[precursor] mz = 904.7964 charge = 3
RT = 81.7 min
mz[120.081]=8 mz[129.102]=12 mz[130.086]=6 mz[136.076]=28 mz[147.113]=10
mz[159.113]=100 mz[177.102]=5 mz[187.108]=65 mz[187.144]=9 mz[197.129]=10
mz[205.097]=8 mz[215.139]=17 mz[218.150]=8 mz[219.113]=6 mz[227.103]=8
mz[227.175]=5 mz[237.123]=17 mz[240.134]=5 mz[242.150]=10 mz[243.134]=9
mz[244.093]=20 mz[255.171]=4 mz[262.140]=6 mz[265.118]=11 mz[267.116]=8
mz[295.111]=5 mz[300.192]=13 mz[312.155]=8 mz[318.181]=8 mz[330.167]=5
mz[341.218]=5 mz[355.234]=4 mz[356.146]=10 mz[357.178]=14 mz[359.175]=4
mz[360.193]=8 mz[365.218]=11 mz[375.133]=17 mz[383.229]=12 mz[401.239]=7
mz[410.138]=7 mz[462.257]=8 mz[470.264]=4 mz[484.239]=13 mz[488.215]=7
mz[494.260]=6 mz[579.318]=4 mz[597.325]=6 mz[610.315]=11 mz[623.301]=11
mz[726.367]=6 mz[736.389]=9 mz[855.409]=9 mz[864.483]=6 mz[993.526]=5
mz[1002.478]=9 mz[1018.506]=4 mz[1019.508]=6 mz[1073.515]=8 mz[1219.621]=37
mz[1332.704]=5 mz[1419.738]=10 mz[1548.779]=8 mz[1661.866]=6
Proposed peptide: SVLTYMDQLLESLPEEKIEEFAK 0.99
Mods: none | Precursor error: +2.1 ppm | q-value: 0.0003 | Organism: Treponema denticola | Neutral mass: 2711.367 Da
Assignments: y1 +K = 147.113; y2 +A = 218.150; y3 +F = 365.218; y4 +E = 494.260; y5 +E = 623.301; y5(2+) = 312.155; y6 +I = 736.389; y7 +K = 864.483; y8 +E = 993.526; y10 +PE = 1219.621; y10(2+) = 610.315; y11 +L = 1332.704; y12 +S = 1419.738; y13 +E = 1548.779; y14 +L = 1661.866; b2 +SV = 187.108; b3 +L = 300.192; b4 +T = 401.239; y1-H2O = 129.102; y1-NH3 = 130.086; b4-H2O = 383.229; a2 = 159.113; int LT-CO = 187.144; int LT-H2O = 197.129; int LT = 215.139; int FA = 219.113; int PE = 227.103; int LL = 227.175; int TY-CO = 237.123; int QL = 242.150; int LE = 243.134; int DQ = 244.093; int TY = 265.118; int YM-CO = 267.116; int YM = 295.111; int LES = 330.167; int QLL = 355.234; int PEE = 356.146; int DQL = 357.178; int MDQ = 375.133; int YMD = 410.138; int DQLL = 470.264; int PEEK = 484.239; int MDQL = 488.215; int PEEKI = 597.325; int PEEKIE = 726.367; immonium F = 120.081; immonium Y = 136.076

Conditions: The sample originates from Treponema denticola ATCC 35405. Sample conditions: strain: ATCC 35405. The peptides result from digestion with trypsin. MS2 spectra: HCD, acquired on Q Exactive.